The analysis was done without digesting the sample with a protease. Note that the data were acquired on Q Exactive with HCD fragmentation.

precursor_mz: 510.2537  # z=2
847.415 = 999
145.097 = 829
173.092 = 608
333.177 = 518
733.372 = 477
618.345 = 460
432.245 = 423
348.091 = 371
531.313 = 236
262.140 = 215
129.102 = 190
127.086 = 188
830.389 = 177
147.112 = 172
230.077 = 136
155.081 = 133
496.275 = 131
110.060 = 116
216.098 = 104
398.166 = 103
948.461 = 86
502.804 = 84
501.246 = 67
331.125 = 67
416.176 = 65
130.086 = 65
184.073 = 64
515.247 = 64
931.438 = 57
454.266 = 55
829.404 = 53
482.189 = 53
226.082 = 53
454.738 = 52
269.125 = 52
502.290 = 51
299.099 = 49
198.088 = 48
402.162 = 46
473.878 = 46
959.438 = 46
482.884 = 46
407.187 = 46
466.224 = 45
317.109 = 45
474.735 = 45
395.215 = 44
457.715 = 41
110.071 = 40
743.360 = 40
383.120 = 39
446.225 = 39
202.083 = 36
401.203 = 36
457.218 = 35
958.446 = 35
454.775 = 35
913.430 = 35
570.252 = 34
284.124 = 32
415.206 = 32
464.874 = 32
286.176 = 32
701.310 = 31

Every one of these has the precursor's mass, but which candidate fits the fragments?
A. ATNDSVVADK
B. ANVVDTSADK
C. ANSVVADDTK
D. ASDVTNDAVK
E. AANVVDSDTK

Best fit: A
Matching b and y ions: 12 for A, 5 for B, 3 for C, 4 for D and 3 for E.

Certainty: secure
Peak labels:
129.102  y1-18
130.086  y1-17
145.097  a2
147.112  y1
155.081  b2-18
173.092  b2
198.088  internal TN-18
202.083  internal ND-28
216.098  internal TN
230.077  internal ND
262.140  y2
269.125  b3-18
286.176  internal SVV
299.099  internal NDS-18
317.109  internal NDS
331.125  internal TND
333.177  y3
401.203  internal DSVV
402.162  b4
415.206  y8-18(2+)
416.176  internal NDSV
432.245  y4
466.224  y9-17(2+)
474.735  y9(2+)
501.246  precursor-18(2+)
531.313  y5
570.252  b6-18
618.345  y6
733.372  y7
829.404  y8-18
830.389  y8-17
847.415  y8
931.438  y9-17
948.461  y9